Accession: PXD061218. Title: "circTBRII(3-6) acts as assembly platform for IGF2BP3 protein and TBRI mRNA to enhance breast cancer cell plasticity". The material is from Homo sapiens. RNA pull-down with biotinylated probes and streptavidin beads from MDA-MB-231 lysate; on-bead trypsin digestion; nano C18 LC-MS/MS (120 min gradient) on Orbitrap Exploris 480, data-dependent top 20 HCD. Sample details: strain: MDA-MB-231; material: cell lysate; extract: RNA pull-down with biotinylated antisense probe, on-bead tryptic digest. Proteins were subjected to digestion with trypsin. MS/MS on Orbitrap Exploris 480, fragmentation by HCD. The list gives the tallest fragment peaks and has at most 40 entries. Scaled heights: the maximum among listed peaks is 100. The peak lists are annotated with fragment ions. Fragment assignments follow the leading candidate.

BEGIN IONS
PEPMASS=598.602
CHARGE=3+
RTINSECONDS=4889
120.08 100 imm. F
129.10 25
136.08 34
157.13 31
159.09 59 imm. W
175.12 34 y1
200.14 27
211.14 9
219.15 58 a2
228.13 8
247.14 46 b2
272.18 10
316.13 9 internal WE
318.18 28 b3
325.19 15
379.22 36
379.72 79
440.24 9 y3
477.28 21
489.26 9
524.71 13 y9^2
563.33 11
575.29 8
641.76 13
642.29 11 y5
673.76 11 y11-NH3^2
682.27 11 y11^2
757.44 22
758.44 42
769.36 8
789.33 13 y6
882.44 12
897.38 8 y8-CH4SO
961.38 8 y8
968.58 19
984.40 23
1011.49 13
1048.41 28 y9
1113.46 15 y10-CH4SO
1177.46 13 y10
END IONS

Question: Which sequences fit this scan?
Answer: VFALWESGDM(ox)SDQHR 0.99